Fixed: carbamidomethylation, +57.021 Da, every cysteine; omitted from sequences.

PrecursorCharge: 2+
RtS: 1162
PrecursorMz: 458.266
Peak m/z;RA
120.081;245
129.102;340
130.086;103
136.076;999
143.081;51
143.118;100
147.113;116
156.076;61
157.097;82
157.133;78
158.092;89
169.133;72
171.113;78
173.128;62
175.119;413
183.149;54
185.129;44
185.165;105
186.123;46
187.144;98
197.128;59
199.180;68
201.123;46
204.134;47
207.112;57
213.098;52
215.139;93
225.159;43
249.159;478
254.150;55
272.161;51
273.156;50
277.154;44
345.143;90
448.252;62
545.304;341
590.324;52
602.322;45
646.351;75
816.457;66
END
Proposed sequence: VGLTPSSVR 99%
Monoisotopic mass: 914.5185 Da; Residues whose order the peaks leave open: S6-V8
Fragment ions:
129.102	a2
157.097	b2
158.092	y1-NH3
175.119	y1
254.150	int(GLT-H2O)
272.161	int(GLT)
273.156	y5²⁺
448.252	y4
545.304	y5
646.351	y6
816.457	y8

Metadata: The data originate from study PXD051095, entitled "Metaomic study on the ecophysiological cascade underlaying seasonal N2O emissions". Experimental condition: organism: wastewater treatment plant microbial community; extract: total protein, tryptic peptides. Digested with trypsin. Measured on Q Exactive Plus (HCD).